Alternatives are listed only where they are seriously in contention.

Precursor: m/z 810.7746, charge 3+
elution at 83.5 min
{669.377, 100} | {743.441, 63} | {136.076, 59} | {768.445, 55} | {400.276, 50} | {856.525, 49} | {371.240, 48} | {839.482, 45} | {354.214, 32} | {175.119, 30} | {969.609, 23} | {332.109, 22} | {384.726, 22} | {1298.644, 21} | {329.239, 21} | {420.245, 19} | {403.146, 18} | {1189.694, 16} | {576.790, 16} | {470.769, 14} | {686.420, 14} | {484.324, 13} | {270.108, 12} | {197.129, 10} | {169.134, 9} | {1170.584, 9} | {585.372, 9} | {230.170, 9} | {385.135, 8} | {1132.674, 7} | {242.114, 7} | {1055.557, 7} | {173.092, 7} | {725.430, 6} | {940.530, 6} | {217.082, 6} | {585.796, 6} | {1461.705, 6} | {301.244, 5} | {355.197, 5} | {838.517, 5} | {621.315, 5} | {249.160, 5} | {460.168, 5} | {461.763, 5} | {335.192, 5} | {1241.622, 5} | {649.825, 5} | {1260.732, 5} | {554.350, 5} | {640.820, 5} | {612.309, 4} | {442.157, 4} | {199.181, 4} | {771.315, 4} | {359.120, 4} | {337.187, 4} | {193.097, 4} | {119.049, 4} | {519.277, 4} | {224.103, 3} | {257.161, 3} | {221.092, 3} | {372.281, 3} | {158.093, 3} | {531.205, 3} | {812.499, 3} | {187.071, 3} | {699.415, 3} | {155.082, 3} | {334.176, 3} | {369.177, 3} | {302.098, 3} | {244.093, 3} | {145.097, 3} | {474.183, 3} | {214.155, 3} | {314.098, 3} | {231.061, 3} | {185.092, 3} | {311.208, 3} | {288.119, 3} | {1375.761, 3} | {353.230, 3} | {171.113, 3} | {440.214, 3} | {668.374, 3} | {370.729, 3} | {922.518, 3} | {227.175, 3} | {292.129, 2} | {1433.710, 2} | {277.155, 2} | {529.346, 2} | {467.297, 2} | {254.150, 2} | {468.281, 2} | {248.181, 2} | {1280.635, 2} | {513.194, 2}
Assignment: [TMT6plex]-VAPGDVATDDAGYILGTTIPVR (prob. 0.99)
Elemental formula: C105[13C]4H177N26[15N]O35
Calculated mass: 2429.3005 Da
Mass error: +0.6 ppm
Explained intensity: 82%
Observed mass: 2429.302 Da
Residues the ladder does not order: P3-G4, P20-V21
Fragment matches:
- Y immonium, 136.076
- internal AT-CO, 145.097
- internal PG, 155.082
- y1-NH3, 158.093
- internal PV-CO, 169.134
- internal VA, 171.113
- internal AT, 173.092
- y1, 175.119
- internal DA, 187.071
- internal GY-CO, 193.097
- internal PV, 197.129
- internal IL-CO, 199.181
- internal TD, 217.082
- internal GY, 221.092
- internal IL, 227.175
- cleaved tag, 230.170
- internal DD, 231.061
- internal DAG, 244.093
- internal YI-CO, 249.160
- y2-NH3, 257.161
- internal PGD, 270.108
- internal YI, 277.155
- internal ATD, 288.119
- internal AGY, 292.129
- a1, 301.244
- internal DDA, 302.098
- internal TDD-H2O, 314.098
- b1, 329.239
- internal TDD, 332.109
- internal GYI, 334.176
- y3-H2O, 353.230
- y3-NH3, 354.214
- internal DDAG, 359.120
- internal PGDV, 369.177
- y3, 371.240
- a2, 372.281
- b2, 400.276
- internal ATDD, 403.146
- internal PGDVA, 440.214
- y4-NH3, 467.297
- y4, 484.324
- b4, 554.350
- y5, 585.372
- b5, 669.377
- y6, 686.420
- y7-H2O, 725.430
- y7, 743.441
- b6, 768.445
- y8-H2O, 838.517
- b7, 839.482
- y8, 856.525
- b8-H2O, 922.518
- b8, 940.530
- y9, 969.609
- b9, 1055.557
- y10, 1132.674
- b10, 1170.584
- y11, 1189.694
- b11, 1241.622
- y12, 1260.732
- b12-H2O, 1280.635
- b12, 1298.644
- y13, 1375.761
- a13, 1433.710
- b13, 1461.705

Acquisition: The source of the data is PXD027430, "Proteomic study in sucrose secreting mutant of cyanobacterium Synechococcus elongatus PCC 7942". Biological source: Synechococcus elongatus PCC 7942 = FACHB-805. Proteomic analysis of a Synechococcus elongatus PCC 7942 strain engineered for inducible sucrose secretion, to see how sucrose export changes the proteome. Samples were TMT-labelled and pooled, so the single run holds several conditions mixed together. Sample conditions: strain: PCC 7942. Protease: trypsin. Acquisition was done on Q Exactive HF.